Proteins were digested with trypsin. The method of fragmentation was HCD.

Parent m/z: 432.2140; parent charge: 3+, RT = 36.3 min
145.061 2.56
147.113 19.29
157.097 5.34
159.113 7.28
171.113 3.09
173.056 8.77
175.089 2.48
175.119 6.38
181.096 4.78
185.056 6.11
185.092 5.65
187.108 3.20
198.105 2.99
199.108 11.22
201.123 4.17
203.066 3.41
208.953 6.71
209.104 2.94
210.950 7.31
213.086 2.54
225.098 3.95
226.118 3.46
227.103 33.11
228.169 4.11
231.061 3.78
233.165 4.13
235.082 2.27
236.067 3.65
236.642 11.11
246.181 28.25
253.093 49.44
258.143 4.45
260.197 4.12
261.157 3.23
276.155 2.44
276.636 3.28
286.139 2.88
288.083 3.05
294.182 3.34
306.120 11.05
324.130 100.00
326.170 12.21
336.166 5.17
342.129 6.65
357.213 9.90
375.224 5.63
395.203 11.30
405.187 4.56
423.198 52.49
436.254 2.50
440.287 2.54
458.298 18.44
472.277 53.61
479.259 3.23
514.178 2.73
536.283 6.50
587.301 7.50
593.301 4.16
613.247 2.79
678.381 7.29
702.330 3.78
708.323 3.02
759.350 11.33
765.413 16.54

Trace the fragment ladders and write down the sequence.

A precursor at m/z 432.2140 with charge 3+ means a neutral mass of 1293.620 Da.

With water plus a proton (19.018) as the starting point, the y ladder from the C-terminus reads:
y1 147.113: +128.095 = K
y2 246.181: +99.068 = V
y3 375.224: +129.043 = E
y4 472.277: +97.053 = P
y5 587.301: +115.024 = D
y6 702.330: +115.029 = D
y7 759.350: +57.020 = G
The whole peptide (MH+) lies 535.28 above the last y ion, matching unidentified residues

b ions: N-terminus first, starting mass one proton (1.007):
b2 253.093: +252.086 = a gap that may be D + H (this step gives no order)
b3 324.130: +71.037 = A
b4 423.198: +99.068 = V
b5 536.283: +113.085 = L/I
b6 593.301: +57.018 = G

Together the steps give (252.086 Da)AVLGDDPEVK, with each open stretch written as its mass. L stands for leucine or isoleucine, which have the same mass.

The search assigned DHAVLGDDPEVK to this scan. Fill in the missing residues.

Gap 252.086 -> DH (252.086)
Peptide mass: 1293.620 Da (calculated).

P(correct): 0.99
Marked peaks:
m/z 145.061: internal GD-CO
m/z 147.113: y1
m/z 171.113: internal AV
m/z 173.056: internal GD
m/z 185.092: internal DP-CO
m/z 199.108: internal PE-CO
m/z 203.066: internal DD-CO
m/z 209.104: internal HA
m/z 213.086: internal DP
m/z 225.098: a2
m/z 227.103: internal PE
m/z 228.169: y2-H2O
m/z 231.061: internal DD
m/z 235.082: b2-H2O
m/z 236.642: y4²⁺
m/z 246.181: y2
m/z 253.093: b2
m/z 286.139: internal LGD
m/z 288.083: internal GDD
m/z 306.120: b3-H2O
m/z 324.130: b3
m/z 326.170: internal PEV
m/z 342.129: internal DPE
m/z 357.213: y3-H2O
m/z 375.224: y3
m/z 395.203: a4
m/z 405.187: b4-H2O
m/z 423.198: b4
m/z 472.277: y4
m/z 536.283: b5
m/z 587.301: y5
m/z 593.301: b6
m/z 702.330: y6
m/z 759.350: y7